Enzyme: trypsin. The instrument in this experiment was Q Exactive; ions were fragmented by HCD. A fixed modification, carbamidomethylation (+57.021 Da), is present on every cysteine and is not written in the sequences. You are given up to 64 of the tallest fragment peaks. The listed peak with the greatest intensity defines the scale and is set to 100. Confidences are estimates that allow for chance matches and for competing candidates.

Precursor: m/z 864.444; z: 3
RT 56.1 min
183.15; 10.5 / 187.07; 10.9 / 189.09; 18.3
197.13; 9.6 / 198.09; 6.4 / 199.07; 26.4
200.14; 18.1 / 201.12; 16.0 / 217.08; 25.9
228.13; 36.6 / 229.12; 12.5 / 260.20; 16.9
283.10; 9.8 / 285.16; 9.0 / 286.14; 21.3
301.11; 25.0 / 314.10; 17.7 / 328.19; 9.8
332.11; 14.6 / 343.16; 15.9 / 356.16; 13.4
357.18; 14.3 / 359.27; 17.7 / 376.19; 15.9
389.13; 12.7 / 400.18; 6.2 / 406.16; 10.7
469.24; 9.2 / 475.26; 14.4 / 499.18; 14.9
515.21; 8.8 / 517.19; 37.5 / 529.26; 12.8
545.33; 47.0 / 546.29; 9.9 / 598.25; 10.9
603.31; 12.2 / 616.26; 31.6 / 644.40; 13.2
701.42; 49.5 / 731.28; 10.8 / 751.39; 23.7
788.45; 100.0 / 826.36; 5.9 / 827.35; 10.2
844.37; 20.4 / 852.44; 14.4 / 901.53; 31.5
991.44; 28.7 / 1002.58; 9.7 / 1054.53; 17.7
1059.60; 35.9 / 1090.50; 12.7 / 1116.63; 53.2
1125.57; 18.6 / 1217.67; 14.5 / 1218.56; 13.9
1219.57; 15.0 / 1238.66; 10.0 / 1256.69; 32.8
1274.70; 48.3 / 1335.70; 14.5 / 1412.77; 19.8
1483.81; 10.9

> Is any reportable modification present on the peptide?
No.

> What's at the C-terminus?
Lysine, K.

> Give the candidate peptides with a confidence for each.
1. DTDGQVDIFVAGVGTGGTISGVGEVLK [99%]

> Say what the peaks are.
y_2 260.20, y_3 359.27, y_5 545.33, y_6 644.40, y_7 701.42, y_8 788.45, y_9 901.53, y_10 1002.58, y_11 1059.60, y_12 1116.63, y_13 1217.67, y_14 1274.70, b_2 217.08, b_3 332.11, b_4 389.13, b_5 517.19, b_6 616.26, b_7 731.28, b_8 844.37, b_9 991.44, b_10 1090.50, b_12 1218.56, y_14-H2O 1256.69, y_16-H2O 1412.77, y_17-H2O 1483.81, b_2-H2O 199.07, b_3-H2O 314.10, b_5-H2O 499.18, b_6-H2O 598.25, b_8-H2O 826.36, b_8-NH3 827.35, a_2 189.09, int. GE 187.07, int. IS 201.12, int. DI 229.12, int. GQV 285.16, int. VGE 286.14, int. DGQ 301.11, int. VDI 328.19, int. QVD 343.16, int. DIF 376.19, int. DGQV 400.18, int. VDIF 475.26, b_12 13C 1219.57
Likely also present: NLELTEQVVETPLATTTGFVLCR, 3+, precursor 864.45. Ions: b_2 228.13, b_3 357.18, y_6 751.39, y_7 852.44, y_9 1054.53, y_10 1125.57, y_11 1238.66, y_12 1335.70